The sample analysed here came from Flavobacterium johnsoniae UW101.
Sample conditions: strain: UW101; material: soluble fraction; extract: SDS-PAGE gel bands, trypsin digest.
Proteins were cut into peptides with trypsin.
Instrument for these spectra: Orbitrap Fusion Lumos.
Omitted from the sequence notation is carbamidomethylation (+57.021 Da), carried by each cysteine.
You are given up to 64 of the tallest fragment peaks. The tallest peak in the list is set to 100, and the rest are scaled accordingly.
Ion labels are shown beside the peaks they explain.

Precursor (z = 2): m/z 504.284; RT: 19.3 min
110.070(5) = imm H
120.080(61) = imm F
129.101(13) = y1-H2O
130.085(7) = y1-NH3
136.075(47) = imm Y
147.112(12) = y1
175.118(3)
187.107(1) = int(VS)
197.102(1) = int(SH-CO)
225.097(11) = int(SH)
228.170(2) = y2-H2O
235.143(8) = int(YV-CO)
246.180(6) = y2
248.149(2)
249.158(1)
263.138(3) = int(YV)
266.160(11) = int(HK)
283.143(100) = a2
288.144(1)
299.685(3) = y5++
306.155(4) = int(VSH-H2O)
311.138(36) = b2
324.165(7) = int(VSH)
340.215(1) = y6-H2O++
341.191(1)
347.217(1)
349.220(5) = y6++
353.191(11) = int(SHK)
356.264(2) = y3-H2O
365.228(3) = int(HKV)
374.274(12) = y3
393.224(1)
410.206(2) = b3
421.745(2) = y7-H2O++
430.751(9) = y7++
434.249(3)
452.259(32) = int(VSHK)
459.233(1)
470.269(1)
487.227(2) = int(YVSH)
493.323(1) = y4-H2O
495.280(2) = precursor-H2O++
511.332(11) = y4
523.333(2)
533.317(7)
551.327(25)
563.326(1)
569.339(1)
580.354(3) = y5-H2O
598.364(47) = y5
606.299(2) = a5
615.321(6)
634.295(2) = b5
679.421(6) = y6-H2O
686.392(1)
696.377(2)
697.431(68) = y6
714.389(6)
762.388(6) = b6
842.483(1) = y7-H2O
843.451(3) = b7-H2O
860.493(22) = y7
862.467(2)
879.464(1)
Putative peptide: FYVSHKVK (high, 99%)
Mods: none | Formula: C49H74N12O11 | Theoretical neutral mass: 1006.5600 Da | Matched intensity: 89% | Bond coverage: 7 of 7 | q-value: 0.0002 | Protein match: Dihydrolipoyl dehydrogenase (Fjoh_2133, A5FI10) | Protein positions: 232-239 | Organism: Flavobacterium johnsoniae | Residues whose order the peaks leave open: none